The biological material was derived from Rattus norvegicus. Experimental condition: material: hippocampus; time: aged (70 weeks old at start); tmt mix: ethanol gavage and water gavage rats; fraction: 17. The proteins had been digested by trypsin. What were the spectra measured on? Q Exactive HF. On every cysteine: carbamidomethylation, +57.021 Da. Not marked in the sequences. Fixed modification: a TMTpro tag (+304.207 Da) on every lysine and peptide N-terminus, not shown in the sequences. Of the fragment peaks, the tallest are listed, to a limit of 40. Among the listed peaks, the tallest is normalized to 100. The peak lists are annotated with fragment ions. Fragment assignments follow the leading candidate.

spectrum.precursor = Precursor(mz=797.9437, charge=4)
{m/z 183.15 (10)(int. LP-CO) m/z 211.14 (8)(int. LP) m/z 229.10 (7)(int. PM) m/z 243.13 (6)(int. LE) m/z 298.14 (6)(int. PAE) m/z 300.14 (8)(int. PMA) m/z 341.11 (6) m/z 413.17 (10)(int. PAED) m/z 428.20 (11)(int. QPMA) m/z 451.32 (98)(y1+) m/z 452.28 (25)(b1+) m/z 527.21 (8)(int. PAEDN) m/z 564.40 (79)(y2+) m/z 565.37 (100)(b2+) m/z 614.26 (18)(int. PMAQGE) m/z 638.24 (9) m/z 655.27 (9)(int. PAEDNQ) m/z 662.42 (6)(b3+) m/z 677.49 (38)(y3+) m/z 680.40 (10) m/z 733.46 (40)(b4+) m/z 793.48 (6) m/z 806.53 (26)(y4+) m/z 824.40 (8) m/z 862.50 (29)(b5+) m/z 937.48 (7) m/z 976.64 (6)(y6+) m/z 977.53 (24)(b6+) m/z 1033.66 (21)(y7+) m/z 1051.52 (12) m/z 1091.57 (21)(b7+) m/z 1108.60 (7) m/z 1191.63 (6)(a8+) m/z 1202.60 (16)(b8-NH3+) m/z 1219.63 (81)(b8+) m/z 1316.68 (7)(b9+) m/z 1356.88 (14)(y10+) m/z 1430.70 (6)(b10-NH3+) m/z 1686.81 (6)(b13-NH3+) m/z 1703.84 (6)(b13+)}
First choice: FLPAEDNQPMAQGEPLLGGLELIK
How sure: 99%
Could also be: none close
Modifications: only the fixed ones
Precursor mass error: +0.3 ppm
Explained intensity: 92%
Bond coverage: 17 of 23
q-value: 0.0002
Precursor neutral mass: 3187.746 Da
Stretches of unproven order: M10-G13, P15-L17, G19-L20